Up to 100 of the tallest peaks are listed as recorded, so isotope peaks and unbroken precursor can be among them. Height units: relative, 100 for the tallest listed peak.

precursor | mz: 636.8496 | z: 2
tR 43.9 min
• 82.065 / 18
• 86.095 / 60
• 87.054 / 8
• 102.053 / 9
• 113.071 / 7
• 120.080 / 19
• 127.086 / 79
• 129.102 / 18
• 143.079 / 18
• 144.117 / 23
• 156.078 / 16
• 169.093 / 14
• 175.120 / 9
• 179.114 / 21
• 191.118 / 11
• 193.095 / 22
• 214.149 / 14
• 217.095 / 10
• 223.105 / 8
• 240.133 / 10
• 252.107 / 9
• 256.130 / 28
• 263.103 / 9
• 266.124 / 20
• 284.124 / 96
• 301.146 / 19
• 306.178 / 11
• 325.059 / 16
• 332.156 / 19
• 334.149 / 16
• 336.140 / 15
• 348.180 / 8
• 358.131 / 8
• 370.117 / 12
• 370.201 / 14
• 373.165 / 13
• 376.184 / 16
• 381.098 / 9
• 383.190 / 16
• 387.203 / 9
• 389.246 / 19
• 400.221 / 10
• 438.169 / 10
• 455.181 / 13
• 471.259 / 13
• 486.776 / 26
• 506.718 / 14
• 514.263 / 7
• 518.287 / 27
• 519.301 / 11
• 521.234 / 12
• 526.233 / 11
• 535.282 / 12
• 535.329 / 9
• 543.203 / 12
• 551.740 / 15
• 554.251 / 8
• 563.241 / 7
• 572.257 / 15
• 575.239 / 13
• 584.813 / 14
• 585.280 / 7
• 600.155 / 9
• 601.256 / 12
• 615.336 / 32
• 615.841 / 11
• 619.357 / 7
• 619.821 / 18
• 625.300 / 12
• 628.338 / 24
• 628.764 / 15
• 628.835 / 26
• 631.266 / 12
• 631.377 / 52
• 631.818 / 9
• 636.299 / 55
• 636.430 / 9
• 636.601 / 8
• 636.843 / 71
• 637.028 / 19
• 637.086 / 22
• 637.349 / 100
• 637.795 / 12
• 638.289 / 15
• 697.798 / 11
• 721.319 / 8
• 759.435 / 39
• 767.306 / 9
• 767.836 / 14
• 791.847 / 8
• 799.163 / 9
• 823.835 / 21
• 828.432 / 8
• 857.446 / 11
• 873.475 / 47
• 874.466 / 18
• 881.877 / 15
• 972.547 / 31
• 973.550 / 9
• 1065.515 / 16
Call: K[+43.0058]EVNGALETIR
Confidence: very likely
Modified residues: carbamylation on K1
Formula: C53H93N17O19
Calculated mass: 1271.6834 Da
Backbone bonds with an ion: 7 of 10
Measured neutral mass: 1271.685 Da
Residues whose order the peaks leave open: K1-E2, G5-A6, T9-I10
Annotation: 86.095 imm. L/I | 87.054 imm. N | 102.053 imm. E | 175.120 y1 | 284.124 b2-NH3 | 301.146 b2 | 383.190 b3-NH3 | 389.246 y3 | 400.221 b3 | 486.776 y9++ | 514.263 b4 | 518.287 y4 | 554.251 b5-NH3 | 625.300 b6-NH3 | 628.338 precursor-NH3++ | 628.835 precursor-NH3++ M+1 | 631.377 y5 | 759.435 y7 | 873.475 y8 | 972.547 y9 | 973.550 y9 M+1

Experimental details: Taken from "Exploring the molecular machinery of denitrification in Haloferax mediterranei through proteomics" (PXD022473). The sample analysed here came from Haloferax mediterranei ATCC 33500. The protease here was trypsin. Fragmentation was done with CID.